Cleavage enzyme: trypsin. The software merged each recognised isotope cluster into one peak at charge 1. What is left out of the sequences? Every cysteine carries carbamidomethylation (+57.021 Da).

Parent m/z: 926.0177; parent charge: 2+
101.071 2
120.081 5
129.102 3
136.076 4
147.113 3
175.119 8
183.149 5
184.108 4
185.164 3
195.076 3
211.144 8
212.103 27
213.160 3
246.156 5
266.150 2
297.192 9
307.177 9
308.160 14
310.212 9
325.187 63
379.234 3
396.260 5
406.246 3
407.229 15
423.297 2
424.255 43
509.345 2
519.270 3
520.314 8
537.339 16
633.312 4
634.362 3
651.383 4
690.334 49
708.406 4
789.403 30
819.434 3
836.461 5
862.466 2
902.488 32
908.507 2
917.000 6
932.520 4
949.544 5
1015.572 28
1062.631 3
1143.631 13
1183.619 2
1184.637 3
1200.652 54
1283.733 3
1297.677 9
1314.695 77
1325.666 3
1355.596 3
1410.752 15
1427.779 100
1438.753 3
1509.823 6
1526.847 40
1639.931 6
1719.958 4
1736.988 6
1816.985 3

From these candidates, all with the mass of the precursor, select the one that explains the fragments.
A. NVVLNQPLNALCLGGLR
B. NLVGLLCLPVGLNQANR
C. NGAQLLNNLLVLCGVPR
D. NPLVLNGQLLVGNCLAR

D
How many b and y ions does each candidate match? 2 for A, 2 for B, 2 for C and 24 for D.

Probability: 0.99
Interpreted peaks: 101.071 -> immonium Q, 175.119 -> y1, 183.149 -> int. PL-CO, 184.108 -> a2, 185.164 -> int. LV-CO, 195.076 -> b2-NH3, 211.144 -> int. PL, 212.103 -> b2, 213.160 -> int. LV, 246.156 -> y2, 297.192 -> a3, 307.177 -> b3-H2O, 308.160 -> b3-NH3, 310.212 -> int. PLV, 325.187 -> b3, 396.260 -> a4, 406.246 -> b4-H2O, 407.229 -> b4-NH3, 423.297 -> int. PLVL, 424.255 -> b4, 509.345 -> a5, 519.270 -> y4, 520.314 -> b5-NH3, 537.339 -> b5, 633.312 -> y5, 634.362 -> b6-NH3, 651.383 -> b6, 690.334 -> y6, 708.406 -> b7, 789.403 -> y7, 819.434 -> b8-NH3, 836.461 -> b8, 902.488 -> y8, 932.520 -> b9-NH3, 949.544 -> b9, 1015.572 -> y9, 1062.631 -> b10, 1143.631 -> y10, 1183.619 -> y11-NH3, 1200.652 -> y11, 1297.677 -> y12-NH3, 1314.695 -> y12, 1410.752 -> y13-NH3, 1427.779 -> y13, 1509.823 -> y14-NH3, 1526.847 -> y14, 1639.931 -> y15, 1719.958 -> y16-NH3, 1736.988 -> y16